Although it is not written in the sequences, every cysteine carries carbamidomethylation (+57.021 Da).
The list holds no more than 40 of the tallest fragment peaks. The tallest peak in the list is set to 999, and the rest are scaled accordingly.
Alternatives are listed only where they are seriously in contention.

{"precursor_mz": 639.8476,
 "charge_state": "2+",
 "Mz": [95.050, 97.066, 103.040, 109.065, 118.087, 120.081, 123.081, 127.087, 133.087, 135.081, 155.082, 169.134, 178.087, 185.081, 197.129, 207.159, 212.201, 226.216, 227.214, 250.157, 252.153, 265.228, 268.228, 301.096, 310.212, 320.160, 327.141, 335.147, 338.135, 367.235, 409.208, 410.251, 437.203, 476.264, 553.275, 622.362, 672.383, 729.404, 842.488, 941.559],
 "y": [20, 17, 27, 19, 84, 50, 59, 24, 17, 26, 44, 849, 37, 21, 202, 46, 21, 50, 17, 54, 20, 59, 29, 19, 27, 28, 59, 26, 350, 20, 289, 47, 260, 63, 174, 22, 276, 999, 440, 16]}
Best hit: none found

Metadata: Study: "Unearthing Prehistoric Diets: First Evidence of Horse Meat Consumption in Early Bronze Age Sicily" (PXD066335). The sample: material: pottery residue (ceramic sherd powder); setting: archaeological site, Early Bronze Age ritual enclosure; time: Early Bronze Age (third millennium BCE); extract: sequential acidic and alkaline SDS extraction, pooled. The peptides come from proteins digested with trypsin. These spectra were measured on Q Exactive Plus. Peaks come from MaxQuant's processed lists, in which most multiply charged fragments are given as 1+.